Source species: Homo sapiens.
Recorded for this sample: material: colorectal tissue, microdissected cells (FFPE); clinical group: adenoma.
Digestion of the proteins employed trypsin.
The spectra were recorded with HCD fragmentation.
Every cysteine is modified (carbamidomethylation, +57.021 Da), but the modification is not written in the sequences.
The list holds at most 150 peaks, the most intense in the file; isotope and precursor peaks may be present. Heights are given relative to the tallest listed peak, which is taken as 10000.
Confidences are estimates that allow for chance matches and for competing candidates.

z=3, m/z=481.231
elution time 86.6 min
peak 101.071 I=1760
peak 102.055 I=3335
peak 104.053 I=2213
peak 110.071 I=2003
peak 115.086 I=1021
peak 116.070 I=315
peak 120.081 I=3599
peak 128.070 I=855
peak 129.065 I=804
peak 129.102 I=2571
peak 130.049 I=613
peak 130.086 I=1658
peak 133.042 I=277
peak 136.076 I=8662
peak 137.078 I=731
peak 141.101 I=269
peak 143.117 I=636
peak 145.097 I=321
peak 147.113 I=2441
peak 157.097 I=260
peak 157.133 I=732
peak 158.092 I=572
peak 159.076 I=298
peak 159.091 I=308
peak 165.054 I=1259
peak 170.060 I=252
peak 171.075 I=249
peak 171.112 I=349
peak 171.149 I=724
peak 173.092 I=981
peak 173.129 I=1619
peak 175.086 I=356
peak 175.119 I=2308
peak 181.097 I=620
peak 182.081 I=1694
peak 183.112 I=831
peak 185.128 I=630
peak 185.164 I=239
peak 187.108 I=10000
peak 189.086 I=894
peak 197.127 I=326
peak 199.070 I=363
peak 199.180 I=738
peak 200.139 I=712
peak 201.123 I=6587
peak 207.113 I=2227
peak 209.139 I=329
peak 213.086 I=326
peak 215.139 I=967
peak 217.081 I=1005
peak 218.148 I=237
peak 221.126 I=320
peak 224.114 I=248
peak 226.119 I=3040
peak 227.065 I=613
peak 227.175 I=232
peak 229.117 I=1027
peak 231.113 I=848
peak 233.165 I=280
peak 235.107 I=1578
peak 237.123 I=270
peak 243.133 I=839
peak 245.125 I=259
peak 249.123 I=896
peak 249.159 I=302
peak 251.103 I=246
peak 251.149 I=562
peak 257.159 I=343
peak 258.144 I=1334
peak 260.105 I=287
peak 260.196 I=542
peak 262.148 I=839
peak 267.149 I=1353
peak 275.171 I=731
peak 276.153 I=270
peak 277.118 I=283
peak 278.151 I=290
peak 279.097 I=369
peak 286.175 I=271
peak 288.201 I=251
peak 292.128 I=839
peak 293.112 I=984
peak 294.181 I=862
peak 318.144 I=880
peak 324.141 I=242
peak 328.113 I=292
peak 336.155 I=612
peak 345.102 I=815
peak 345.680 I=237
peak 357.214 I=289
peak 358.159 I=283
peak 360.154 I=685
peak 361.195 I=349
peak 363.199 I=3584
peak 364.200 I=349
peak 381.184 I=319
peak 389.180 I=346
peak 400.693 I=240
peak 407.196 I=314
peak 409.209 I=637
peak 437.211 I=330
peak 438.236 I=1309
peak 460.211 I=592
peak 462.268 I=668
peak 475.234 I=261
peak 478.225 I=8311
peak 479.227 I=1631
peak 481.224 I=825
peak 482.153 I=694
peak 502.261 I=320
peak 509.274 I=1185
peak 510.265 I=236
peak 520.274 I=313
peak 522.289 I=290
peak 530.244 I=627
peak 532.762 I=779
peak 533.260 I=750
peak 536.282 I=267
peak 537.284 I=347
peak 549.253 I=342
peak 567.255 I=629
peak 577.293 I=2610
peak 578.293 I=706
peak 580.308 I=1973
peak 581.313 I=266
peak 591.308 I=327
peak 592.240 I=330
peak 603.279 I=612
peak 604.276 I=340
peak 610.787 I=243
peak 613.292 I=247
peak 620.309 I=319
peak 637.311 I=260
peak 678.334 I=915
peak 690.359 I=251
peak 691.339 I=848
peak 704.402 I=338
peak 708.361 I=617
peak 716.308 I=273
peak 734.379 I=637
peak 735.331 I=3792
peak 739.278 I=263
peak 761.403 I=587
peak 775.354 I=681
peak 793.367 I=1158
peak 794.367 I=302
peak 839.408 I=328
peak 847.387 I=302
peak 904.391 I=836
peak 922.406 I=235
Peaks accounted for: 136.076 (imm. Y); 478.225 (y4); 363.199 (y3); 102.055 (imm. E); 577.293 (y5); 175.119 (y1); 207.113 (a2); 479.227 (y4 isotope); 235.107 (b2); 793.367 (y7); 678.334 (y6); 318.144 (b3-H2O); 262.148 (y2); 904.391 (y8-H2O); 137.078 (imm. Y isotope); 578.293 (y5 isotope); 775.354 (y7-H2O); 336.155 (b3); 460.211 (y4-H2O); 158.092 (y1-NH3); 364.200 (y3 isotope); 389.180 (b4-H2O); 502.261 (b5-H2O); 407.196 (b4); 520.274 (b5); 794.367 (y7 isotope); 847.387 (b8-H2O); 357.214 (int(ATAL)); 358.159 (int(LED)); 286.175 (int(TAL)); 475.234 (prec-H2O^3); 245.125 (y2-NH3); 922.406 (y8)
Peptide call: YATALEDTVDTSR
Assignment confidence: 99%
Mods: none | Explained intensity: 32% | Protein: Protein ABHD15 (ABHD15, Q6UXT9) | Precursor neutral mass: 1440.671 Da | Residues whose order the peaks leave open: Y1-A2